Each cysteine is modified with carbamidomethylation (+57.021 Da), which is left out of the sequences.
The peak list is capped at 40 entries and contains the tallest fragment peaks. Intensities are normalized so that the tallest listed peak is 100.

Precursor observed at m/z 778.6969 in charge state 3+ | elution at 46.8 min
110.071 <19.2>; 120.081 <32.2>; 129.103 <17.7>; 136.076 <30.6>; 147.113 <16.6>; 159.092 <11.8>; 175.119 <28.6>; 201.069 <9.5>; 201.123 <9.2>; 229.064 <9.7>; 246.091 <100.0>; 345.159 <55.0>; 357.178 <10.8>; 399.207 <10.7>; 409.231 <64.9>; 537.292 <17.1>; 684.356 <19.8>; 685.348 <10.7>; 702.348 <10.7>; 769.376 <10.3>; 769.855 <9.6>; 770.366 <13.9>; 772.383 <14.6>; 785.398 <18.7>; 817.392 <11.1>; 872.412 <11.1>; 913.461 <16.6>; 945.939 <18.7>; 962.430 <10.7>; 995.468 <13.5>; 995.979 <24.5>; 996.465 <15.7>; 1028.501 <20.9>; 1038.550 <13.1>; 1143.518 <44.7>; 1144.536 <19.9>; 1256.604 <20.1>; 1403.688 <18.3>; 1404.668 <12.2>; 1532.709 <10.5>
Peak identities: 175.119 y1; 409.231 y3; 537.292 y4; 684.356 y5; 785.398 y6; 913.461 y7; 1028.501 y8; 1143.518 y9; 1256.604 y10; 1403.688 y11; 702.348 y11^2; 1532.709 y12; 817.392 y13^2; 945.939 y15^2; 995.468 y16^2; 246.091 b2; 345.159 b3; 872.412 y14-18^2; 229.064 b2-17; 357.178 VEQ internal; 110.071 imm H; 120.081 imm F
Peptide: MNVVEQTEFIDDQTFQPHR
Match confidence: secure, 99%
Theoretical neutral mass: 2333.0746 Da; Matched intensity: 69%; Bond coverage: 15 of 18; Residues whose order the peaks leave open: M1-N2, E5-Q6, P17-H18

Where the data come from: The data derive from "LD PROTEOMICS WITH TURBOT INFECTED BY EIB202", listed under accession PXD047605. Sample from Scophthalmus maximus. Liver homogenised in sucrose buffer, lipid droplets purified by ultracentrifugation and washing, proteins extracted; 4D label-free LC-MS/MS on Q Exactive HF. Sample conditions: material: liver lipid droplets; time: 48 hours post-injection; treatment: PBS injection (control). Cleaved with trypsin. Precursors were fragmented using HCD; instrument: Q Exactive HF.